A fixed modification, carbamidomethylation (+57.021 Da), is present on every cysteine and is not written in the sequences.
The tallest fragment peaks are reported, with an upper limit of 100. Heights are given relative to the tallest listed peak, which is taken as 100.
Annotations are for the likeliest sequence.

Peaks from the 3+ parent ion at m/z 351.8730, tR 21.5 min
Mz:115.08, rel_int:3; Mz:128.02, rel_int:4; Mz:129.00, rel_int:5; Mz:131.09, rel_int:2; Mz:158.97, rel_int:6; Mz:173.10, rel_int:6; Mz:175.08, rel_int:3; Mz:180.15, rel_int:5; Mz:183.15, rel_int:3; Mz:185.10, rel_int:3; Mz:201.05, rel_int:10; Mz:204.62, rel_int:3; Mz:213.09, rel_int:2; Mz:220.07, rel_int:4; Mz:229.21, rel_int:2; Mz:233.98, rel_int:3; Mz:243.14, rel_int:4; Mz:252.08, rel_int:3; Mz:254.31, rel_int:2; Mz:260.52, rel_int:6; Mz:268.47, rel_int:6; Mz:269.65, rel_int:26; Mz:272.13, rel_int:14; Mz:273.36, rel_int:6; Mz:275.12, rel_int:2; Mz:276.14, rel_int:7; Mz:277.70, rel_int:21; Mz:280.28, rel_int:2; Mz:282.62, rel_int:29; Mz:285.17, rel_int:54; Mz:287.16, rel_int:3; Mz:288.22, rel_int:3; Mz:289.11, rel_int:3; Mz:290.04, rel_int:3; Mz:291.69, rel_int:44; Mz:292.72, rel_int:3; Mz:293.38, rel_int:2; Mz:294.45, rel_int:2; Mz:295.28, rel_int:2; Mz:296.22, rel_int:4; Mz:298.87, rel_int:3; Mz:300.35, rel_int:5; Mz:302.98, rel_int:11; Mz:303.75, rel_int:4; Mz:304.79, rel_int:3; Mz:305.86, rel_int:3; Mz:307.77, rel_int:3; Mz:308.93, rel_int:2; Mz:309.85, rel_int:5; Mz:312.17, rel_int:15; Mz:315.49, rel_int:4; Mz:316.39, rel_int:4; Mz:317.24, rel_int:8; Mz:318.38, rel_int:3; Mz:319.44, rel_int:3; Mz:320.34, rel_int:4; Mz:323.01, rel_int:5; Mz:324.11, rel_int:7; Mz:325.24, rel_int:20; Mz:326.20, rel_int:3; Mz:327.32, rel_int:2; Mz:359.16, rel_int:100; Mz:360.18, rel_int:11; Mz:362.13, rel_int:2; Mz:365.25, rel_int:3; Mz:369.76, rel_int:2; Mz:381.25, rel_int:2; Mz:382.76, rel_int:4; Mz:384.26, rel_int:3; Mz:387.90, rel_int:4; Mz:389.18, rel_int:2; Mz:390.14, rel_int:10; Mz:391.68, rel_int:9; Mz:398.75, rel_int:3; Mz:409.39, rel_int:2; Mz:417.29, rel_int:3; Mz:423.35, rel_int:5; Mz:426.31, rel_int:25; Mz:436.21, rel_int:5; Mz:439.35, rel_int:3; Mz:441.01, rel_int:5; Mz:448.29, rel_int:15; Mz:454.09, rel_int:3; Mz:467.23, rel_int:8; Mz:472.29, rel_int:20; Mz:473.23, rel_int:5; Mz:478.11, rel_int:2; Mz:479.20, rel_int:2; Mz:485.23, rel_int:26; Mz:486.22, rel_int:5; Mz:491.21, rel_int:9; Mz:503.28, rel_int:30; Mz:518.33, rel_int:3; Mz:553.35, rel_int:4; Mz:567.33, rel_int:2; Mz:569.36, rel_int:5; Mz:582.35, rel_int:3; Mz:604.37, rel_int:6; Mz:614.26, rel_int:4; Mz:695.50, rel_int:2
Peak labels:
b2	158.97
y1	175.08
y2	272.13
b6-H2O++	282.62
y5++	285.17
b3	287.16
b6++	291.69
y3	359.16
y3 isotope	360.18
b8++	391.68
y8++	448.29
y4	472.29
y4 isotope	473.23
b5	485.23
b5 isotope	486.22
y5	569.36
b6	582.35
Likeliest peptide: GTKPTPISPR
Confidence: very strong
PTMs: none
Chemical formula: C46H80N14O14
Monoisotopic mass: 1052.5978 Da
Error: -0.6 ppm
Bonds covered: 7 of 9
Order not shown by the fragments: G1-T2, P4-T5

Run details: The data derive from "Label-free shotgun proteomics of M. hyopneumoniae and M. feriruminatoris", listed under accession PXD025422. Species in the dataset: Mesomycoplasma hyopneumoniae 232 and Mycoplasma feriruminatoris. Recorded for this sample: strain: 232; material: cells; medium: Hayflick medium without glucose with 0.5% sodium pyruvate; time: 48 h growth. Digestion: trypsin. How were the spectra acquired? On LTQ Orbitrap Velos, using CID. Fragment tolerance: 0.5 m/z.